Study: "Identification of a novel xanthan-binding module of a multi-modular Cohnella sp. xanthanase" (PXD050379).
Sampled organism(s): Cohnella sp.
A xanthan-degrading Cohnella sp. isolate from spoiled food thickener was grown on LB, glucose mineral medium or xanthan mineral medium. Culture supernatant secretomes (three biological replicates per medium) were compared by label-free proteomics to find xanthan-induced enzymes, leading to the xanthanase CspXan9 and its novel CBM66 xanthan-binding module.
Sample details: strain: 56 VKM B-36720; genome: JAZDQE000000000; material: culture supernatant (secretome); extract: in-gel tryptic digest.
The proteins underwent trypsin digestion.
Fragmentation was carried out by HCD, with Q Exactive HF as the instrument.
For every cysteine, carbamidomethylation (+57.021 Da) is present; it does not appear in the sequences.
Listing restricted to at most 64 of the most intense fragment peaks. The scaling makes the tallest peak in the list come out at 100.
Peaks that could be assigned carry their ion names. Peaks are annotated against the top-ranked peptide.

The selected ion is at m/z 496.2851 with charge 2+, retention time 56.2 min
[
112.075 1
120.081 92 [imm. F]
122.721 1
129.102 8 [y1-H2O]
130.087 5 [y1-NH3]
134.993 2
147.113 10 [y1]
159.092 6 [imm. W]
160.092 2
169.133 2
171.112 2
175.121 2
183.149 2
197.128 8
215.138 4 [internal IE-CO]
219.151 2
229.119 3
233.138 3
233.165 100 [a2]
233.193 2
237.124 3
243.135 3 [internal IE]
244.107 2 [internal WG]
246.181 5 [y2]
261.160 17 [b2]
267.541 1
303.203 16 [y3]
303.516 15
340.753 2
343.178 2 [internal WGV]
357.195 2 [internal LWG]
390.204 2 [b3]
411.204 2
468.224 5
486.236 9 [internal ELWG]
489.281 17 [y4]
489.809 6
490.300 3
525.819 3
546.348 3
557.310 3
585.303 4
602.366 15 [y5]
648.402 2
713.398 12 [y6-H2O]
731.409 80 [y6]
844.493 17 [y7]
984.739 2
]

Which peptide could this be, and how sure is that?
FIELWGVK
Probability: 0.99

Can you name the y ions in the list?
y1, y2, y3, y4, y5, y6 and y7.

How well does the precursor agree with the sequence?
Theory gives m/z 496.2842; the error is then +1.8 ppm.